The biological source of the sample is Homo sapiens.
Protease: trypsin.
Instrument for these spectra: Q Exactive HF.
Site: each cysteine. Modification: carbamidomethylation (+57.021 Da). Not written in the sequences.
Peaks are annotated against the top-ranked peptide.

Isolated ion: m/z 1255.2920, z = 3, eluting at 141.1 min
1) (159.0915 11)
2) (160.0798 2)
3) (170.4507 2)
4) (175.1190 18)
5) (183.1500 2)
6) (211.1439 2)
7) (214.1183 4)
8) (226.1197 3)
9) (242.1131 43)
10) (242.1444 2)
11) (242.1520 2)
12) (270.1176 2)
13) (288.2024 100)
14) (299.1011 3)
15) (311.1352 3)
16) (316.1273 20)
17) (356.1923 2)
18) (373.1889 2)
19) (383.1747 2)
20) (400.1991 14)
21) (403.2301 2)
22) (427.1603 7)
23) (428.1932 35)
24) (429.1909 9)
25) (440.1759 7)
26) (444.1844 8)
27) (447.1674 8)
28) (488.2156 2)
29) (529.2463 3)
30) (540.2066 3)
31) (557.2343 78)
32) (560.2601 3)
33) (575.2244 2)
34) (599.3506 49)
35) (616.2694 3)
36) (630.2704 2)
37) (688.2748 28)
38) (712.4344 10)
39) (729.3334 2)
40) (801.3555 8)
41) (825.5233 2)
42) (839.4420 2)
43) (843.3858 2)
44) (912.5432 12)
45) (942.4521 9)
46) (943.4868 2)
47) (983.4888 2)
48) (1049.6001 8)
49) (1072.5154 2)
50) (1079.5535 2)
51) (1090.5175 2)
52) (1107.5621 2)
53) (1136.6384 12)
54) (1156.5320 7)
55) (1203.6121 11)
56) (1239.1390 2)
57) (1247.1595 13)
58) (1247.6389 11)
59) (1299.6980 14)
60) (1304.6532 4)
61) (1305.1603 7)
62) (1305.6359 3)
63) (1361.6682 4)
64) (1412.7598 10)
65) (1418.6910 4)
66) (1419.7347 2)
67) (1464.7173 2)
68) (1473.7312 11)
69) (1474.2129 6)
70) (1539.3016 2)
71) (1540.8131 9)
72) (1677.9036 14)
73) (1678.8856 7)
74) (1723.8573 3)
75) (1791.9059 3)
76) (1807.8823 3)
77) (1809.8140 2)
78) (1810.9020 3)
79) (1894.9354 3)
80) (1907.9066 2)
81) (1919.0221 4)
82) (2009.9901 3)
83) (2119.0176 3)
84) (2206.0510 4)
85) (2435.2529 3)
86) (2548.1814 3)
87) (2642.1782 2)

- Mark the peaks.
  - 175.1190: y1
- 288.2024: y2
- 403.2301: y3
- 599.3506: y5
- 712.4344: y6
- 825.5233: y7
- 912.5432: y8
- 1049.6001: y9
- 1136.6384: y10
- 1299.6980: y11
- 1677.9036: y14
- 839.4420: y14(2+)
- 1919.0221: y16
- 1203.6121: y20(2+)
- 1247.1595: y21(2+)
- 1304.6532: y22(2+)
- 242.1131: b2
- 428.1932: b3
- 557.2343: b4
- 688.2748: b5
- 801.3555: b6
- 1156.5320: b9
- 1473.7312: y25-NH3(2+)
- 540.2066: b4-NH3
- 214.1183: a2
- 400.1991: a3
- 183.1500: int LP-CO
- 211.1439: int LP
- 316.1273: int WE
- 356.1923: int LQN
- 373.1889: int MLQ
- 444.1844: int QWE
- 447.1674: int WEM
- 488.2156: int PFQD
- 575.2244: int QWEM
- 616.2694: int PFQDQ
- 159.0915: immonium W
- 1305.1603: y22(2+) isotope

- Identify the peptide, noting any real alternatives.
  [+42.0106]-AQWEMLQNLDSPFQDQLHQLYSHSLLPVDIR 0.99

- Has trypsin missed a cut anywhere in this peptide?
  Count: 0.

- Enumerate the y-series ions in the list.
  y1, y2, y3, y5, y6, y7, y8, y9, y10, y11, y14, y16, y20, y21 and y22.